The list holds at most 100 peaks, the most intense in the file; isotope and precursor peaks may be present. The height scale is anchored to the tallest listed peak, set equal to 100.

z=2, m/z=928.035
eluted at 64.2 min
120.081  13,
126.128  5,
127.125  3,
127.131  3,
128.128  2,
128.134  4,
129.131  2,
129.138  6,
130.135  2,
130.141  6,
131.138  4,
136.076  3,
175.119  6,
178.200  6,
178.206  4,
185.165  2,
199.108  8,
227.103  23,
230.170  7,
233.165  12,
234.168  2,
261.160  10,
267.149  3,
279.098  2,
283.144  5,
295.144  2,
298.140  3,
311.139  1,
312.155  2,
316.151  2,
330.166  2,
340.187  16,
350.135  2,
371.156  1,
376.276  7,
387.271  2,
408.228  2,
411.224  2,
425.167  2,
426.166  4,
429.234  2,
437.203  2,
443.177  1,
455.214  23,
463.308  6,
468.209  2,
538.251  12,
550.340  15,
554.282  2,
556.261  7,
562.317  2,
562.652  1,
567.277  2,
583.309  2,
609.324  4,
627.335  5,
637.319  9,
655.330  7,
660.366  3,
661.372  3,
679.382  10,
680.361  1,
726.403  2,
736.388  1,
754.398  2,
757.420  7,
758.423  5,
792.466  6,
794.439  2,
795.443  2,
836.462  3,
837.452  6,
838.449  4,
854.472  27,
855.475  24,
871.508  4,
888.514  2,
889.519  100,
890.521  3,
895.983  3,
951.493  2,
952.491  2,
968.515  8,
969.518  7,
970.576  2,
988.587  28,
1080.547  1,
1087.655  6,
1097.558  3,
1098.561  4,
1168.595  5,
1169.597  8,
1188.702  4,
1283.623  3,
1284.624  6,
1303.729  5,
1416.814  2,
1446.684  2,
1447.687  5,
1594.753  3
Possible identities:
1) LVPELDTVVPLESSK[TMT6plex], almost certain, 99%
Modifications: a TMT 6/10/11-plex tag on K15 | Molecular formula: C81[13C]4H144N17[15N]O27 | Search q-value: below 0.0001 | Protein's organism: Mus musculus | Order taken from the database: L1-E4
Matched peaks:
* 126.128 = tag reporter
* 127.125 = tag reporter
* 127.131 = tag reporter
* 128.128 = tag reporter
* 128.134 = tag reporter
* 129.131 = tag reporter
* 129.138 = tag reporter
* 130.135 = tag reporter
* 130.141 = tag reporter
* 131.138 = tag reporter
* 185.165 = a2
* 230.170 = intact tag
* 298.140 = internal DTV-H2O
* 312.155 = internal LDT-H2O
* 316.151 = internal DTV
* 330.166 = internal LDT
* 340.187 = internal PEL
* 376.276 = y1
* 429.234 = internal LDTV
* 455.214 = internal PELD
* 463.308 = y2
* 550.340 = y3
* 556.261 = internal PELDT
* 655.330 = internal PELDTV
* 661.372 = y4-H2O
* 679.382 = y4
* 792.466 = y5
* 889.519 = y6
* 890.521 = y6 isotope
* 970.576 = y7-H2O
* 988.587 = y7
* 1087.655 = y8
* 1188.702 = y9
* 1303.729 = y10
* 1416.814 = y11

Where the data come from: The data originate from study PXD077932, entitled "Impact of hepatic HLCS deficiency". Species: Mus musculus. Sample details: run type: fraction series; material: liver; genotype: Hlcs floxed; time: 24 h fasted; tmt mix: eGFP-injected control and iCre-injected Hlcs liver knockout; fraction: 14. The digestion used trypsin. MS/MS on Orbitrap Fusion Lumos, fragmentation by HCD.